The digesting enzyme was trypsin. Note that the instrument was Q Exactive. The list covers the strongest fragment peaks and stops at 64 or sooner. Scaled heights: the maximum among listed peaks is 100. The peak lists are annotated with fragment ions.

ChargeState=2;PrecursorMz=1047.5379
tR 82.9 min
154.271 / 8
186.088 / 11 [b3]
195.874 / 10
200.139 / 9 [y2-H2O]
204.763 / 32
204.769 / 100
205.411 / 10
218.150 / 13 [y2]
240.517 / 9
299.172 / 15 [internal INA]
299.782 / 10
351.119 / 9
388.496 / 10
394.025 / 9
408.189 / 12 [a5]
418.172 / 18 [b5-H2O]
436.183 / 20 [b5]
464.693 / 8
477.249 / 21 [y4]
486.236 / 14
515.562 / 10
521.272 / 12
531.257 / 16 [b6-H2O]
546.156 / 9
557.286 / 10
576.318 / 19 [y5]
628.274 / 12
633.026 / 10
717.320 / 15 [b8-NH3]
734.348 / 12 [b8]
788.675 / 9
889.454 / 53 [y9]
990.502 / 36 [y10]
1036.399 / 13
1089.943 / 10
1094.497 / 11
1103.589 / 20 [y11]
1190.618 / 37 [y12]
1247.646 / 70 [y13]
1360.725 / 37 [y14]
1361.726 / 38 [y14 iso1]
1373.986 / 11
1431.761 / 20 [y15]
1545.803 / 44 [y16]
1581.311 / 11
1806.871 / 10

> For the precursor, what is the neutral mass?
Subtract 1.00728 from the m/z and multiply the result by 2: 2093.061 Da.

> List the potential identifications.
GGASYINALGSLTGGQAVQMAK - firm